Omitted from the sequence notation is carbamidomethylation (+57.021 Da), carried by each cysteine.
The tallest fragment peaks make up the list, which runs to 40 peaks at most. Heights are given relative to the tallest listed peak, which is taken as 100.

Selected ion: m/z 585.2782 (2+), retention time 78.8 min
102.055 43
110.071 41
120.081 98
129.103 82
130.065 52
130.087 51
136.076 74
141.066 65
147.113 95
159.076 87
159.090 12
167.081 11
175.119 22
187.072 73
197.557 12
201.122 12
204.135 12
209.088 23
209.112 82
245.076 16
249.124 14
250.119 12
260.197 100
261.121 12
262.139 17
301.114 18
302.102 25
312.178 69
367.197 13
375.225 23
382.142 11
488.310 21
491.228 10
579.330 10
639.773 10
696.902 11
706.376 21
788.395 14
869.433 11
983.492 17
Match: GENYW[Dioxidation]IDIK (good, 90%)
Molecular formula: C53H76N12O18 | Precursor error: +1.5 ppm | Explained intensity: 53% | Bonds covered: 7 of 8 | Order not fixed by the main ion series: G1-E2
Fragment matches:
m/z 102.055: immonium E
m/z 129.103: y(1)-H2O
m/z 130.087: y(1)-NH3
m/z 136.076: immonium Y
m/z 147.113: y(1)
m/z 159.076: a(2)
m/z 159.090: immonium W
m/z 187.072: b(2)
m/z 260.197: y(2)
m/z 301.114: b(3)
m/z 375.225: y(3)
m/z 382.142: internal YW[Dioxidation]
m/z 488.310: y(4)
m/z 706.376: y(5)
m/z 869.433: y(6)
m/z 983.492: y(7)

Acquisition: organism=Arabidopsis thaliana. Digestion of the proteins employed trypsin. Recorded with HCD fragmentation (instrument: Q Exactive HF).